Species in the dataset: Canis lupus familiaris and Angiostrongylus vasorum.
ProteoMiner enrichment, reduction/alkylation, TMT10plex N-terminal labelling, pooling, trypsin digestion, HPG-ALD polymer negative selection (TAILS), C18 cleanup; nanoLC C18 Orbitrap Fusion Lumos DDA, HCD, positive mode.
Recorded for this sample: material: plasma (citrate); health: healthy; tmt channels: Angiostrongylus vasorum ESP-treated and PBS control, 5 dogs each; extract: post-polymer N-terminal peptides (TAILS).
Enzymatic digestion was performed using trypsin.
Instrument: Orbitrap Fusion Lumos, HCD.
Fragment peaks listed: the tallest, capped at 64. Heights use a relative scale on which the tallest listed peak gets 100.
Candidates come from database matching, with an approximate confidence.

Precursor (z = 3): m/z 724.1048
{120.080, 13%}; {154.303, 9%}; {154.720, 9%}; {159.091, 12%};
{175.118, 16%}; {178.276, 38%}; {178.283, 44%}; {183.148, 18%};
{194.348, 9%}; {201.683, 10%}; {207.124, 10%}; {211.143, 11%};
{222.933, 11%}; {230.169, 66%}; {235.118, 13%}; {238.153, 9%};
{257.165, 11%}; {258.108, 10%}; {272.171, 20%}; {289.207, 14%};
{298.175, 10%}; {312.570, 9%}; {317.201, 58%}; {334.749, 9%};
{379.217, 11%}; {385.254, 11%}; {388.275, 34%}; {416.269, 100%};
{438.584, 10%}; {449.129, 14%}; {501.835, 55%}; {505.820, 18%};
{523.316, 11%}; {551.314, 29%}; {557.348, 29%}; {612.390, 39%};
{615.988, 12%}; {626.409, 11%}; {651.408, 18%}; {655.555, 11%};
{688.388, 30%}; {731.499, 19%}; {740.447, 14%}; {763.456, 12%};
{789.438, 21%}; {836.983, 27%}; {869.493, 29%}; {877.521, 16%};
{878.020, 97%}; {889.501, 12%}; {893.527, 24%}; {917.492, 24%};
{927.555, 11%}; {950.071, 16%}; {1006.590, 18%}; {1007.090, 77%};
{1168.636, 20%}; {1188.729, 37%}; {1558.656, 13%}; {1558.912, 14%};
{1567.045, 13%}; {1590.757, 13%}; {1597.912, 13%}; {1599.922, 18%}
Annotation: Imm-F = 120.080; y1 = 175.118; int. IP-CO = 183.148; int. IP = 211.143; cleaved tag = 230.169; int. QE = 258.108; y2 = 272.171; a1 = 289.207; b1 = 317.201; y3 = 385.254; a2 = 388.275; b2 = 416.269; y6++ = 501.835; b4 = 612.390; y9++ = 651.408; int. K(+229.16)FII = 731.499; b5 = 740.447; b10++ = 763.456; b11++ = 836.983; b6 = 869.493; y13++ = 878.020; b12++ = 893.527; y14++ = 927.555; b13++ = 950.071; b9 = 1168.636; y8 = 1188.729; y11 = 1558.912
Best match: (+229.16)-SVPVQELADK(+229.16)FIIPR
Assignment confidence: secure, 99%
Modified residues: a TMT 6/10/11-plex tag on the N-terminus and a TMT 6/10/11-plex tag on K10
Molecular formula: C95[13C]8H170N22[15N]2O26
Matched intensity: 56%
Cleavage: one end was not made by the enzyme